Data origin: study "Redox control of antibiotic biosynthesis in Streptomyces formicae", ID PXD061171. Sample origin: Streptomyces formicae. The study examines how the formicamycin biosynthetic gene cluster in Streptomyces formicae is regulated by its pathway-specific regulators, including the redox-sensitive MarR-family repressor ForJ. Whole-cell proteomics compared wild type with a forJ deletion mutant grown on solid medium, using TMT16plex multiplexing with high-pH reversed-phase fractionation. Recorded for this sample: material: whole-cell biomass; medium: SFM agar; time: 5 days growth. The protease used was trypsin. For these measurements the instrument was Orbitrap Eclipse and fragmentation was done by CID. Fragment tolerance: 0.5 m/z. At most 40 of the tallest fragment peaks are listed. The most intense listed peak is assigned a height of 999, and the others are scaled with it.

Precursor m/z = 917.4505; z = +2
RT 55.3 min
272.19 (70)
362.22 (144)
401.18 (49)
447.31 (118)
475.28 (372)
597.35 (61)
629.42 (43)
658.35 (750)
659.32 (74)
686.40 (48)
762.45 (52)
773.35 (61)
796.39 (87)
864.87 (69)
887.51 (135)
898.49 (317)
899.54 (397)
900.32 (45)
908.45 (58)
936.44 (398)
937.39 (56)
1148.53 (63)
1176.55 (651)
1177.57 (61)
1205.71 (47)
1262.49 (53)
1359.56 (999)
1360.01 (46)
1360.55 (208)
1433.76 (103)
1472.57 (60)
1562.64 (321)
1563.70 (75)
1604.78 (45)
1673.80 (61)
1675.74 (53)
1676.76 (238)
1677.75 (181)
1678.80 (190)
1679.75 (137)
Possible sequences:
1. [TMTpro]-GLPGGPDYDGAEEPR 99%
Modified residues: a TMTpro tag on the N-terminus
Calculated monoisotopic mass: 1832.8865 Da
Mass error: -0.1 ppm
Intensity explained: 71%
Bond coverage: 10 of 14
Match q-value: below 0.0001
Organism: Streptomyces formicae
Residues whose order the peaks leave open: P6-D7, G10-E12, P14-R15
Peaks accounted for: 1359.56 = y13 | 658.35 = y6 | 1176.55 = b9 | 936.44 = y8 | 475.28 = b2 | 1562.64 = b13 | 898.49 = b7 | 362.22 = b1 | 447.31 = a2 | 1433.76 = b12 | 1563.70 = b13 isotope | 659.32 = y6 isotope | 272.19 = y2 | 1148.53 = y10 | 1177.57 = b9 isotope | 773.35 = y7 | 1472.57 = y14 | 908.45 = p-H2O 2+ | 937.39 = y8 isotope | 1262.49 = y12 | 401.18 = y3 | 686.40 = b5 | 629.42 = b4